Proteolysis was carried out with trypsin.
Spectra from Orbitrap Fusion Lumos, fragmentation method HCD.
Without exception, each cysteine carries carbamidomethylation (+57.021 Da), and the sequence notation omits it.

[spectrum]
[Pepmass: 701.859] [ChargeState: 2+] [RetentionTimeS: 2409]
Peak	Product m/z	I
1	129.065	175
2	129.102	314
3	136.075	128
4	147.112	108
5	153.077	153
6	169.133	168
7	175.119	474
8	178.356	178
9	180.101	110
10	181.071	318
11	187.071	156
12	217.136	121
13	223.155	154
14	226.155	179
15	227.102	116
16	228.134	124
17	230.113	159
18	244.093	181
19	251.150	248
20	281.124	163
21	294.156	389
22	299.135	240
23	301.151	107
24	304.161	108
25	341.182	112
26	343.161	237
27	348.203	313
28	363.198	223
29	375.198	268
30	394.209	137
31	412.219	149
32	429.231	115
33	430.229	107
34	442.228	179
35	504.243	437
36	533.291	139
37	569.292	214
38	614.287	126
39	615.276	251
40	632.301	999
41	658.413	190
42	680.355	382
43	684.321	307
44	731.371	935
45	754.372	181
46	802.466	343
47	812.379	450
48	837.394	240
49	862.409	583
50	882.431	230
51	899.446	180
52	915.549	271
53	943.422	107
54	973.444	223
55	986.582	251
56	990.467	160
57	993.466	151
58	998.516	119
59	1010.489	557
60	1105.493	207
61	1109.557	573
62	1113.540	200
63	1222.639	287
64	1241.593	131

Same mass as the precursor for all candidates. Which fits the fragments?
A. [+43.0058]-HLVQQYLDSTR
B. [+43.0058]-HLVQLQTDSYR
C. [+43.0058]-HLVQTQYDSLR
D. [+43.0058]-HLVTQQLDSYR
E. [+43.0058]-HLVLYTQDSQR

[+43.0058]-HLVQQYLDSTR, candidate A. b and y ions with a match: 9 for A, 7 for B, 7 for C, 6 for D and 6 for E.

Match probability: 0.85
Assignments: 136.08: imm(Y); 153.08: a1; 175.12: y1; 181.07: b1; 294.16: b2; 363.20: y3; 754.37: y6; 882.43: y7; 993.47: y8-NH3; 1010.49: y8; 1109.56: y9; 1222.64: y10